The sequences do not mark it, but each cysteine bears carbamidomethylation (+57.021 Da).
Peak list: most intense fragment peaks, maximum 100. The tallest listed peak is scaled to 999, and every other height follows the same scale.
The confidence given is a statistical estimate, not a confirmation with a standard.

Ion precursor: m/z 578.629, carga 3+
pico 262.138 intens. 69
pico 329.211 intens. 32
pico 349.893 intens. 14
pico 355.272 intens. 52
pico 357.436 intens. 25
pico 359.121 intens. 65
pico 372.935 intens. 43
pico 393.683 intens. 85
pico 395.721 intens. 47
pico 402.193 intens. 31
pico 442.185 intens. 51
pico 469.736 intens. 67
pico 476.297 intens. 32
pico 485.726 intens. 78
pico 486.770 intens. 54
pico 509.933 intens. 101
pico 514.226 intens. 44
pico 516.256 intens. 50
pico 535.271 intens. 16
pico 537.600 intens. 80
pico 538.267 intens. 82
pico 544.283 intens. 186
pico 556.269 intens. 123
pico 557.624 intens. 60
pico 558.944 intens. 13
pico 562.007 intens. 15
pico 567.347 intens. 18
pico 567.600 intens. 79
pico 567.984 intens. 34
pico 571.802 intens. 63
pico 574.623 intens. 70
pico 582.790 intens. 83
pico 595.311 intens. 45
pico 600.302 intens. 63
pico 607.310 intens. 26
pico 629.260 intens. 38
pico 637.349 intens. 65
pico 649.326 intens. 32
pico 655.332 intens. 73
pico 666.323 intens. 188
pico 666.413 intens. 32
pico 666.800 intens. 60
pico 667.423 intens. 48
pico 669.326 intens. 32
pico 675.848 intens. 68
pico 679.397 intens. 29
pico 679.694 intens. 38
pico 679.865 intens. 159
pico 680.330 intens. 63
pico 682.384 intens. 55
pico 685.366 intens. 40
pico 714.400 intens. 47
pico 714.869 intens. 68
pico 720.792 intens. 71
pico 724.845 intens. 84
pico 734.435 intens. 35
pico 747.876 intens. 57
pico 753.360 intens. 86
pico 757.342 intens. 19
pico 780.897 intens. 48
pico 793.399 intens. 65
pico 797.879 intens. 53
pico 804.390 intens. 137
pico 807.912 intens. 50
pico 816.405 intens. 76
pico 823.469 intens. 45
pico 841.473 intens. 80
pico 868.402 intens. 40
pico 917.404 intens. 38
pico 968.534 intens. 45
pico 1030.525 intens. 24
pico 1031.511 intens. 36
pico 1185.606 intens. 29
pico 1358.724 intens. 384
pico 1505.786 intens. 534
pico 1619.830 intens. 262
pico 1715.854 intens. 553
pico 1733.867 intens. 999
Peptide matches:
#1 NNFSLKLNHQFTDR: 99%
Modified residues: none | Formula: C76H116N24O23 | Theoretical neutral mass: 1732.8645 Da | Bond coverage: 8 of 13
Peak labels: 355.272 (internal LKL); 393.683 (y6-NH3++); 402.193 (y6++); 538.267 (y4); 666.323 (y5); 679.865 (y11++); 917.404 (y7); 1030.525 (y8); 1358.724 (y11); 1505.786 (y12); 1619.830 (y13); 1733.867 (parent)

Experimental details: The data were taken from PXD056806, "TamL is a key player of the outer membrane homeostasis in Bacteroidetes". The analysed material came from Flavobacterium johnsoniae. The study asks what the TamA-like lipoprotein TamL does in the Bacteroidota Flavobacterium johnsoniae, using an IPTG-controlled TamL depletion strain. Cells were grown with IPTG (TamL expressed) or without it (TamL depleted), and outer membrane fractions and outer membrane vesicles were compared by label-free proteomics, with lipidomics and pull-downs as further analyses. The proteins underwent trypsin digestion. Analysis was carried out on timsTOF Pro.